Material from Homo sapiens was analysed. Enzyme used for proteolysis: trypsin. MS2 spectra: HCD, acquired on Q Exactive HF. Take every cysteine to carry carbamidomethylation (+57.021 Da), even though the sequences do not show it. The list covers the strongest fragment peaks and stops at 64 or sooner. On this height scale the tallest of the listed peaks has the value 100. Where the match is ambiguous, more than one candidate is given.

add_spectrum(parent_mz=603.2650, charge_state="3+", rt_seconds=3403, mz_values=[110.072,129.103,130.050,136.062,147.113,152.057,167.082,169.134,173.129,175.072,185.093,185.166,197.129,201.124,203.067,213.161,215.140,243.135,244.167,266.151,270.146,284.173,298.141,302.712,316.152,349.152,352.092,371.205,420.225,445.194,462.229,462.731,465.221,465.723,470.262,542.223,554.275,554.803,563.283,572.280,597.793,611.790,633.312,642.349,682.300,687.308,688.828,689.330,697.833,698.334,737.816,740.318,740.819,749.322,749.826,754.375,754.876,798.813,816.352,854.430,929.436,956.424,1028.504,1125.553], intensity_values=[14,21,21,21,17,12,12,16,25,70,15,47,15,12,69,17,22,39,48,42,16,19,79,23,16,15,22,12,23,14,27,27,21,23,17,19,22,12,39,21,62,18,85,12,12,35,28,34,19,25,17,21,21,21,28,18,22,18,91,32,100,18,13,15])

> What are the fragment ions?
imm(H) = 110.072 | y1-H2O+ = 129.103 | y1+ = 147.113 | internal-PV-CO = 169.134 | internal-SL-CO = 173.129 | a2+ = 175.072 | internal-VL-CO = 185.166 | internal-PV = 197.129 | internal-SL = 201.124 | b2+ = 203.067 | internal-VL = 213.161 | internal-LE-CO = 215.140 | internal-LE = 243.135 | y2+ = 284.173 | b3-H2O+ = 298.141 | b3+ = 316.152 | y3+ = 371.205 | b4+ = 445.194 | y8++ = 465.221 | y8++ 13C = 465.723 | y5-H2O+ = 554.275 | y10++ = 563.283 | y5+ = 572.280 | y11-H3PO4++ = 597.793 | y12-H3PO4++ = 633.312 | y12++ = 682.300 | y6+ = 687.308 | y13-H3PO4++ = 697.833 | y13-H3PO4++ 13C = 698.334 | y13-H2O++ = 737.816 | y14-H3PO4++ = 754.375 | y14-H3PO4++ 13C = 754.876 | y7+ = 816.352 | y8+ = 929.436 | y9+ = 1028.504 | y10+ = 1125.553

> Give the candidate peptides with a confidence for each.
DSLEAS[Phospho]PVLEDNSSHK
Assignment confidence: near certain, 99%

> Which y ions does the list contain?
y1, y2, y3, y5, y6, y7, y8, y9, y10 and y12.

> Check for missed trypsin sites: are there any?
No site was missed.

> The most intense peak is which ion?
The ion observed at m/z 929.436 is y8+. It represents the last 8 residues (LEDNSSHK), charge 1+.

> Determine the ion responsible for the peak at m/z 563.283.
Identity of m/z 563.283: y10++ - the last 10 residues (PVLEDNSSHK), charge 2+.